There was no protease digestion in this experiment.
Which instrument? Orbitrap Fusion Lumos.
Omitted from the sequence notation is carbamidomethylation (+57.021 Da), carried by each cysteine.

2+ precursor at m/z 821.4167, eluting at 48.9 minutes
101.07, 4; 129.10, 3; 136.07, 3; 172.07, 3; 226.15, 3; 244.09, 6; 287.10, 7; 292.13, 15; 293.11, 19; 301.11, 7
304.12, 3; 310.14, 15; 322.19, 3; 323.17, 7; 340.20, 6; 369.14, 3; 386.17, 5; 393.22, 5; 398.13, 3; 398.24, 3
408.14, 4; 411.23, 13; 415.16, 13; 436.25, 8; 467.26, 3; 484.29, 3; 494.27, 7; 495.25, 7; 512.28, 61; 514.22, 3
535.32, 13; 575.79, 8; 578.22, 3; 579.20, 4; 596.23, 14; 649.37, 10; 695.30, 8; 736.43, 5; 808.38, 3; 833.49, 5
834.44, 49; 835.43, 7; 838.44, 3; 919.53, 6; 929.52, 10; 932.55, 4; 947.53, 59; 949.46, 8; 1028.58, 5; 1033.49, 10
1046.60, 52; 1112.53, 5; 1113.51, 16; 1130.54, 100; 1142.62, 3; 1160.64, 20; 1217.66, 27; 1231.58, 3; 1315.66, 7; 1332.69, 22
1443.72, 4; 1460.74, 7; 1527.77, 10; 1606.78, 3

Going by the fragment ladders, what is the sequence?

The precursor ion (m/z 821.4167, charge 2+) has a neutral mass of 1640.819 Da.

y ladder (C-terminus first), start = water + proton (19.018):
y2 310.14: +291.12 = a mass that would fit Q + Y
y ion 596.23: +286.09 = an unread stretch
y ion 695.30: +99.07 = V
y ion 808.38: +113.08 = L/I
y ion 1033.49: +225.11 = a mass that would fit P + Q
y ion 1130.54: +97.05 = P
y ion 1231.58: +101.04 = T
y ion 1527.77: +296.19 = an unread stretch
Spacing between the final y ion and MH+: 114.06 = N

b ladder (N-terminus first), start = proton (1.007):
b ion 340.20: +339.19 = an unread stretch
b ion 411.23: +71.03 = A
b ion 512.28: +101.05 = T
b ion 834.44: +322.16 = an unread stretch
b ion 947.53: +113.09 = L/I
b ion 1046.60: +99.07 = V
b ion 1160.64: +114.04 = N
b ion 1217.66: +57.02 = G
b ion 1332.69: +115.03 = D
b ion 1460.74: +128.05 = Q
Gap from the last b ion to MH+ - H2O: 163.08 = Y

The complement of y 1527.77 lies 225.14 from b 340.20: a mass that would fit K + P

Combined: N{225.14}ATP{225.11}LVNGDQY. These steps give only the mass of each gap. Leu and Ile weigh the same, so both are written L.

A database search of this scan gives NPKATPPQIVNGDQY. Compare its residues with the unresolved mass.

PK accounts for the 225.14 gap (calc. 225.148).
PQ accounts for the 225.11 gap (calc. 225.111).
Calculated mass 1640.816 Da; observed 1640.819 Da.

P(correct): 99%
Fragment ions:
y(10) 1130.54
b(5) 512.28
b(9) 947.53
b(10) 1046.60
b(8) 834.44
b(12) 1217.66
b(13) 1332.69
b(11) 1160.64
y(2)-NH3 293.11
y(10)-NH3 1113.51
y(2) 310.14
y(2)-H2O 292.13
y(5) 596.23
int. NGDQ 415.16
b(4) 411.23
int. PPQIV 535.32
y(9) 1033.49
b(9)-H2O 929.52
int. PPQIVN 649.37
y(14) 1527.77
y(6) 695.30
int. PPQI 436.25
b(14) 1460.74
b(5)-H2O 494.27
int. GDQ 301.11
b(13)-NH3 1315.66
b(3)-NH3 323.17
b(5)-NH3 495.25
int. NGD 287.10
b(3) 340.20
a(9) 919.53
int. DQ 244.09
int. VNGD 386.17
b(10)-H2O 1028.58
y(10)-H2O 1112.53
b(4)-H2O 393.22
b(14)-NH3 1443.72
y(3)-NH3 408.14
y(5)-NH3 579.20
immonium Q 101.07
int. PKAT 398.24
a(5) 484.29
y(5)-H2O 578.22
int. NG 172.07
int. PK 226.15
y(11) 1231.58
b(11)-H2O 1142.62
b(3)-H2O 322.19
immonium Y 136.07
y(7) 808.38